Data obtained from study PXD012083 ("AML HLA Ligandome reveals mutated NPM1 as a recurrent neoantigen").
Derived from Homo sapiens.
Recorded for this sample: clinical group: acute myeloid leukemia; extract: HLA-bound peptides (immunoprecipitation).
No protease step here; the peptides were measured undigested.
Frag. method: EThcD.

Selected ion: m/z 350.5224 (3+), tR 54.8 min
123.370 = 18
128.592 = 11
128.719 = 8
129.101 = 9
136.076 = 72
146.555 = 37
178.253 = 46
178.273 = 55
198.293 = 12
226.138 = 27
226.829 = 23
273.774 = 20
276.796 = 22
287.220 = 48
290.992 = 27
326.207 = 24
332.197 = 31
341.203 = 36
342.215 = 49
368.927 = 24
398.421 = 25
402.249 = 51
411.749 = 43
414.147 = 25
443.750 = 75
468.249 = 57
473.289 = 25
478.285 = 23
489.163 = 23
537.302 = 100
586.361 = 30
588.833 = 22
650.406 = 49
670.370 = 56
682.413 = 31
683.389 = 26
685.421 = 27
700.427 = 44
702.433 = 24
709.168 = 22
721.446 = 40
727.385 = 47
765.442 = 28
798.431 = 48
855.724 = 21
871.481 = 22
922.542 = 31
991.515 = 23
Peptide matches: {"YGYLRGAHL": "99%"}
Elemental formula: C49H72N14O12; Intensity explained: 29%; Cleavages seen: 6 of 8; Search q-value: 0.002; Taxon: Homo sapiens; Neutral mass: 1048.545 Da; Residues whose order the peaks leave open: G2-L4
Fragment ions:
136.08 immonium Y
443.75 y8(2+)
468.25 c8(2+)
537.30 z5
670.37 c5
727.39 c6
798.43 c7
871.48 z8+1